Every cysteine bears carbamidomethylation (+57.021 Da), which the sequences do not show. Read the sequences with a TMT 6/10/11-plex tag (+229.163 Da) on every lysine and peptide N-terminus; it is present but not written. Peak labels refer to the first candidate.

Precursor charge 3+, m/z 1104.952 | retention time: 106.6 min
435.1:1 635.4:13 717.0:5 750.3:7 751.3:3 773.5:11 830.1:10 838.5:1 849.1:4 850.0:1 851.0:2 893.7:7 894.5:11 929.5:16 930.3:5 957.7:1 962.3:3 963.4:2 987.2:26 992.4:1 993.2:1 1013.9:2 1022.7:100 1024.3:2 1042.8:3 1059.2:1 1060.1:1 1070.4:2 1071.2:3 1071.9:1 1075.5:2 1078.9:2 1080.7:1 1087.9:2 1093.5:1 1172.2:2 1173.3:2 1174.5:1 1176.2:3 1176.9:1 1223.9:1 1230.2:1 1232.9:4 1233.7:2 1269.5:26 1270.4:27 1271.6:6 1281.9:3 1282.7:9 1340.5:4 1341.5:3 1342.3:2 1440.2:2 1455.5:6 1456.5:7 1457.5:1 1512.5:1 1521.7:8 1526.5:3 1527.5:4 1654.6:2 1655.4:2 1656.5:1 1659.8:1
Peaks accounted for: y6 = 750.3; y7 = 849.1; y8 = 962.3; y11 = 1269.5; y11^2 = 635.4; y12 = 1340.5; y13 = 1455.5; y14 = 1526.5; y15 = 1654.6; b11^2 = 717.0; b12^2 = 773.5; b13^2 = 830.1; b14^2 = 893.7; b15^2 = 929.5; b16^2 = 987.2; b17^2 = 1022.7; b18^2 = 1071.2; b20^2 = 1176.2; b21^2 = 1232.9; b22^2 = 1282.7; b26^2 = 1521.7; y7 13C = 850.0; y8 13C = 963.4; y12 13C = 1341.5; y15 13C = 1655.4
Rank 1: ALSHILQTPIEILQADAPPIIVGEEYPR - 99%
Mods: only the fixed ones; Elemental formula: C149[13C]4H247N36[15N]O44; Calculated mass: 3311.8332 Da; Matched intensity: 71%; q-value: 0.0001; Protein: Deubiquitinase OTUD6B (Otud6b, Q8K2H2); Location: 234-261; Order not shown by the fragments: A1-E11, P19-I20, G23-Y26, P27-R28

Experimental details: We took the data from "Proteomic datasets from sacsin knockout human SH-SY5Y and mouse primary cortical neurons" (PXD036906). The analysed material came from Mus musculus. Digested with trypsin. These are CID spectra. Fragment tolerance: 0.5 m/z.